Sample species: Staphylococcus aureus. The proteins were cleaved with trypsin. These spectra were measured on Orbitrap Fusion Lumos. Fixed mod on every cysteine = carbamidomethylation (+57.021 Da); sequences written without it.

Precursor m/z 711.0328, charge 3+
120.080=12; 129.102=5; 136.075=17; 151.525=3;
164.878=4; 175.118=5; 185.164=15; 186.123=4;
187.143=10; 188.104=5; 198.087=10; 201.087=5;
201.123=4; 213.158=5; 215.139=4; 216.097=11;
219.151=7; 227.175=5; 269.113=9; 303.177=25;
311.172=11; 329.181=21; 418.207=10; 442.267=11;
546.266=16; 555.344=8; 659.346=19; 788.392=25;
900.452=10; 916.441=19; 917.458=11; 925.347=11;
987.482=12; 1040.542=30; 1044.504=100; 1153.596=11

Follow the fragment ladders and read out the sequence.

The precursor ion (m/z 711.0328, charge 3+) has a neutral mass of 2130.077 Da.

The y ladder begins at 19.018 (water plus a proton) and is read from the C-terminus:
y1 175.118: +156.100 = R
y2 303.177: +128.059 = Q
y3 418.207: +115.030 = D
y4 546.266: +128.059 = Q
y5 659.346: +113.080 = L/I
y6 788.392: +129.046 = E
y7 916.441: +128.049 = Q
y8 987.482: +71.041 = A
y9 1044.504: +57.022 = G
From: last y ion; to: whole peptide (MH+); difference: 1086.58 = a gap that this step does not resolve

b ladder, starting at 1.007 for a proton, read from the N-terminus:
b2 216.097: +215.090 = a gap that may be N + T, or Q + S (this step gives no order)
b3 329.181: +113.084 = L/I
b4 442.267: +113.086 = L/I
b5 555.344: +113.077 = L/I

Joining the ladders at b 555.344 and y 1044.504: 532.24 = a gap that this step does not resolve

Sequence with mass gaps: <215.090>LLL<532.24>GAQELQDQR. Mass does not tell L from I, so L stands for either.

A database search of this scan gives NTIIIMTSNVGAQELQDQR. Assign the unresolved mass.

215.090: NT, 215.091 by calculation
532.24: MTSNV, 532.232 by calculation
The whole peptide comes to 2130.074 Da, against 2130.077 measured.

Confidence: very strong
Assignments:
  175.118 y1
  303.177 y2
  418.207 y3
  546.266 y4
  659.346 y5
  788.392 y6
  916.441 y7
  987.482 y8
  1044.504 y9
  216.097 b2
  329.181 b3
  442.267 b4
  555.344 b5
  198.087 b2-H2O
  311.172 b3-H2O
  188.104 a2
  187.143 internal TI-CO
  215.139 internal TI
  227.175 internal II